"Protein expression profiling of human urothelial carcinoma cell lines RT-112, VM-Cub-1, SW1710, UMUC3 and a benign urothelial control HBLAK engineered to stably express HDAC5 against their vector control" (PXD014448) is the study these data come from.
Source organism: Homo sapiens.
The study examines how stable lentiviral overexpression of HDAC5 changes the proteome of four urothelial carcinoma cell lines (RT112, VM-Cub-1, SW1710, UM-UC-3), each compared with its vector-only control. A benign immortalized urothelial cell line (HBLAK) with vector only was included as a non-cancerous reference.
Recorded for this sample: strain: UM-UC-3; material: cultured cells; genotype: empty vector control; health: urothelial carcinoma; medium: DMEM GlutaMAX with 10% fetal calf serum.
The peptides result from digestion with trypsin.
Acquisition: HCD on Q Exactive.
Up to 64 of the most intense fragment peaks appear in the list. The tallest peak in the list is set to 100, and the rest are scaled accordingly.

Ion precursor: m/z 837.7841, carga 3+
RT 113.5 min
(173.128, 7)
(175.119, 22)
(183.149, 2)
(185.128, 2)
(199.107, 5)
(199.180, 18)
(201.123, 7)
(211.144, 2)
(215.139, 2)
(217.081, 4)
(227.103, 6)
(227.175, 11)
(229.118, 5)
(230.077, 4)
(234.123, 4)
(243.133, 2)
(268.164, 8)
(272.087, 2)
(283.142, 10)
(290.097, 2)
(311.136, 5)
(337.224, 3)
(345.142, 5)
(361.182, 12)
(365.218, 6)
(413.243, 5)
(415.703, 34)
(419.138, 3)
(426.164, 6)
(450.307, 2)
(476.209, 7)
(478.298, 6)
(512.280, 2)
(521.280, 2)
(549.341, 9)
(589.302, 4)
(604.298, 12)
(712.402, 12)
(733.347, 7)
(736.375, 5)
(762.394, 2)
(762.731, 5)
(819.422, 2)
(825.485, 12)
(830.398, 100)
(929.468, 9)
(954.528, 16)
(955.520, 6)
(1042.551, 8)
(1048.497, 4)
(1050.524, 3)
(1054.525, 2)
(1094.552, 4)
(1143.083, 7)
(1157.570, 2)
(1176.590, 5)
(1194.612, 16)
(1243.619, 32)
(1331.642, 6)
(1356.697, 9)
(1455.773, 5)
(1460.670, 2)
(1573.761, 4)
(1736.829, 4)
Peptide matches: {"ILPPGLLAYLESSDLVPEKDADR": "confident, 99%"}
Theoretical neutral mass: 2510.3268 Da
Error: +1.5 ppm
Species: Homo sapiens
Observed mass: 2510.330 Da
Order not shown by the fragments: P4-G5, L6-A8, A21-D22
Labelled peaks: 175.119 is y1, 183.149 is internal LP-28, 185.128 is internal LA, 199.107 is internal PE-28, 199.180 is a2, 201.123 is internal DL-28, 211.144 is internal LP, 215.139 is internal LE-28, 217.081 is internal ES, 227.103 is internal PE, 227.175 is b2, 229.118 is internal DL, 243.133 is internal LE, 268.164 is internal PGL, 272.087 is internal SSD-18, 290.097 is internal SSD, 361.182 is y3, 365.218 is internal LPPG, 415.703 is y7(2+), 419.138 is internal ESSD, 450.307 is a5, 476.209 is y4, 478.298 is b5, 549.341 is internal PPGLLA, 604.298 is y5, 733.347 is y6, 762.394 is y21(3+), 762.731 is y21(3+) isotope, 830.398 is y7, 929.468 is y8, 1042.551 is y9, 1094.552 is y20(2+), 1143.083 is y21(2+), 1157.570 is y10, 1331.642 is y12, 1460.670 is y13, 1573.761 is y14, 1736.829 is y15